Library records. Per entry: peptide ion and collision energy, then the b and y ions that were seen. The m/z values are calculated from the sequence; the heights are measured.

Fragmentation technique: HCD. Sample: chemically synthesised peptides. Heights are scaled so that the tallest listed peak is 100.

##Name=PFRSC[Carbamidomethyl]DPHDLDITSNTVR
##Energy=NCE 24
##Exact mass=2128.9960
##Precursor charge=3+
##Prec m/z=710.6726
175.119/3 "y1"
201.118/2 "b3²⁺"
499.219/3 "b8²⁺"
556.733/8 "b9²⁺"
576.310/3 "y5"
613.275/3 "b10²⁺"
635.823/6 "y11²⁺"
670.788/8 "b11²⁺"
677.358/6 "y6"
684.349/100 "y12²⁺"
727.330/3 "b12²⁺"
763.319/69 "b6"
777.854/1 "b13²⁺"
790.442/4 "y7"
865.394/1 "y15²⁺"
905.469/6 "y8"
1018.553/5 "y9"
1133.580/6 "y10"

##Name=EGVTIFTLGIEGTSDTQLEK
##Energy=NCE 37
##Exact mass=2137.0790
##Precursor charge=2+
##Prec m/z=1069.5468
147.113/21 "y1"
187.071/100 "b2"
276.155/51 "y2"
286.140/57 "b3"
387.187/73 "b4"
389.239/55 "y3"
500.271/39 "b5"
517.298/30 "y4"
618.346/89 "y5"
733.373/37 "y6"
820.405/40 "y7"
921.452/23 "y8"
978.474/94 "y9"
1107.516/65 "y10"
1277.622/64 "y12"
1390.706/41 "y13"

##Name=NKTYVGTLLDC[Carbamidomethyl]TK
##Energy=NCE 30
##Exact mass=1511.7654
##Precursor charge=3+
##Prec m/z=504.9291
147.113/9 "y1"
243.145/8 "b2"
248.160/9 "y2"
318.655/5 "y5²⁺"
344.193/2 "b3"
375.197/2 "y6²⁺"
382.701/2 "b7²⁺"
408.191/20 "y3"
507.256/14 "b4"
523.218/71 "y4"
606.325/10 "b5"
636.302/100 "y5"
663.346/12 "b6"
749.386/24 "y6"
764.394/14 "b7"
850.434/6 "y7"
877.478/6 "b8"
907.455/10 "y8"

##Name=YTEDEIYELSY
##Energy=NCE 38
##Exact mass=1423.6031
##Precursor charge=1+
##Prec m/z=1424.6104
182.081/14 "y1"
265.118/100 "b2"
269.113/9 "y2"
394.161/17 "b3"
509.188/56 "b4"
638.230/27 "b5"
751.314/8 "b6"

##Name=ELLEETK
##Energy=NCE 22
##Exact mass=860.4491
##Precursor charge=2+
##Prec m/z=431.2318
147.113/12 "y1"
243.134/28 "b2"
248.160/27 "y2"
310.169/54 "y5²⁺"
377.203/46 "y3"
506.246/100 "y4"
619.330/83 "y5"

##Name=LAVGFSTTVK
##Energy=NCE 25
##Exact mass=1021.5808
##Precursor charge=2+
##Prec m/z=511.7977
147.113/3 "y1"
185.128/85 "b2"
246.181/1 "y2"
284.197/12 "b3"
341.218/4 "b4"
341.692/2 "y6²⁺"
347.229/2 "y3"
370.203/1 "y7²⁺"
419.737/36 "y8²⁺"
448.277/3 "y4"
455.256/2 "y9²⁺"
488.287/1 "b5"
535.309/13 "y5"
575.319/1 "b6"
682.377/21 "y6"
739.398/100 "y7"
777.414/1 "b8"
838.467/94 "y8"
876.483/1 "b9"
909.504/23 "y9"

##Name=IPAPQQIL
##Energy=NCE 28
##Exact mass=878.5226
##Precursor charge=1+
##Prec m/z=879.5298
132.102/1 "y1"
211.144/5 "b2"
245.186/1 "y2"
282.181/3 "b3"
373.245/9 "y3"
379.234/4 "b4"
501.303/2 "y4"
507.293/13 "b5"
598.356/100 "y5"
635.351/45 "b6"
669.393/15 "y6"
748.435/46 "b7"
766.446/33 "y7"

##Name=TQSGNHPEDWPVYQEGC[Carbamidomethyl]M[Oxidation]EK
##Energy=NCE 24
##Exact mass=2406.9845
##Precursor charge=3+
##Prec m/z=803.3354
147.113/6 "y1"
212.099/3 "y3²⁺"
230.114/33 "b2"
276.155/3 "y2"
317.146/4 "b3"
423.191/4 "y3"
449.176/7 "y7²⁺"
483.699/3 "b9²⁺"
530.707/38 "y8²⁺"
576.739/26 "b10²⁺"
583.221/5 "y4"
625.265/71 "b11²⁺"
625.269/71 "b6"
628.768/75 "y10²⁺"
640.243/54 "y5"
674.799/45 "b12²⁺"
721.808/9 "y11²⁺"
722.322/9 "b7"
756.331/14 "b13²⁺"
769.286/60 "y6"
820.360/10 "b14²⁺"
851.364/3 "b8"
884.882/9 "b15²⁺"
892.369/4 "y14²⁺"
897.344/48 "y7"
966.391/22 "b9"
1046.430/5 "y17²⁺"
1060.407/100 "y8"
1089.946/38 "y18²⁺"
1152.470/70 "b10"
1159.476/21 "y9"
1256.529/21 "y10"
1348.592/34 "b12"
1511.655/8 "b13"

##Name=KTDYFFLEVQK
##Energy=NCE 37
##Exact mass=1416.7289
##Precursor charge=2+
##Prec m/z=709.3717
147.113/91 "y1"
230.150/28 "b2"
275.171/81 "y2"
345.177/46 "b3"
374.240/100 "y3"
401.692/1 "b6²⁺"
503.282/75 "y4"
508.240/18 "b4"
572.290/2 "b9²⁺"
616.366/49 "y5"
655.309/46 "b5"
763.435/51 "y6"
802.377/69 "b6"
910.503/32 "y7"
915.461/45 "b7"
1044.504/50 "b8"
1073.567/18 "y8"
1143.572/12 "b9"
1188.594/23 "y9"
1271.631/4 "b10"
1289.641/19 "y10"

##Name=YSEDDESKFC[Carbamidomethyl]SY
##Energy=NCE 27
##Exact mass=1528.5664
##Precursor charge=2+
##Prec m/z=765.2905
182.081/61 "y1"
251.103/100 "b2"
269.113/88 "y2"
380.145/12 "b3"
429.144/33 "y3"
495.172/25 "b4"
610.199/10 "b5"
704.307/49 "y5"
739.242/8 "b6"
791.339/86 "y6"
826.274/10 "b7"
920.382/54 "y7"
954.369/19 "b8"
1035.409/69 "y8"
1101.437/37 "b9"
1150.436/100 "y9"
1261.468/55 "b10"
1279.478/75 "y10"
1348.500/25 "b11"
1366.510/74 "y11"

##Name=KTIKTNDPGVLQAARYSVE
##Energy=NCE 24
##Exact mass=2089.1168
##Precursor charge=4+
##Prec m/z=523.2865
148.060/100 "y1"
247.129/5 "y2"
401.227/2 "b7²⁺"
432.582/4 "b12³⁺"
449.753/4 "b8²⁺"
478.264/10 "b9²⁺"
518.775/11 "y9²⁺"
527.798/40 "b10²⁺"
531.974/8 "b15³⁺"
584.340/17 "b11²⁺"
586.328/10 "b16³⁺"
615.339/20 "b17³⁺"
645.346/11 "y12²⁺"
648.362/12 "b18³⁺"
648.370/12 "b12²⁺"
653.325/4 "y5"
724.362/8 "y6"
795.400/12 "y7"
878.989/4 "b16²⁺"
898.499/10 "b8"
922.505/9 "b17²⁺"
1054.589/3 "b10"

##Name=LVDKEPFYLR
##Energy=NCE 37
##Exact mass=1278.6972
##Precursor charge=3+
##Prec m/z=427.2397
175.119/31 "y1"
213.160/4 "b2"
288.203/13 "y2"
348.197/4 "y5²⁺"
451.266/25 "y3"
456.282/1 "b4"
476.766/1 "y7²⁺"
585.324/3 "b5"
598.335/15 "y4"
682.377/1 "b6"
695.388/100 "y5"
824.430/16 "y6"
952.525/3 "y7"
1067.552/2 "y8"

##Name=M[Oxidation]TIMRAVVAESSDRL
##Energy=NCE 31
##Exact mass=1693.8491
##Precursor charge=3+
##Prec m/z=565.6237
132.102/38 "y1"
249.090/18 "b2"
288.203/19 "y2"
289.151/4 "y5²⁺"
325.162/9 "b5²⁺"
360.680/40 "b6²⁺"
362.174/7 "b3"
389.190/3 "y7²⁺"
403.230/8 "y3"
410.214/26 "b7²⁺"
438.725/3 "y8²⁺"
459.749/11 "b8²⁺"
490.262/29 "y4"
495.267/3 "b9²⁺"
577.294/100 "y5"
601.828/7 "y11²⁺"
667.348/46 "y12²⁺"
706.337/67 "y6"
720.353/25 "b6"
723.890/76 "y13²⁺"
774.414/26 "y14²⁺"
777.374/93 "y7"
819.422/43 "b7"
876.442/34 "y8"
918.490/22 "b8"
989.527/10 "b9"

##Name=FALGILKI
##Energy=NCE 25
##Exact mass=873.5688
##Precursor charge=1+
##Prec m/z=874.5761
260.197/24 "y2"
373.281/37 "y3"
389.218/51 "b4"
502.302/100 "b5"
543.386/21 "y5"
615.386/69 "b6"
656.471/23 "y6"
743.481/30 "b7"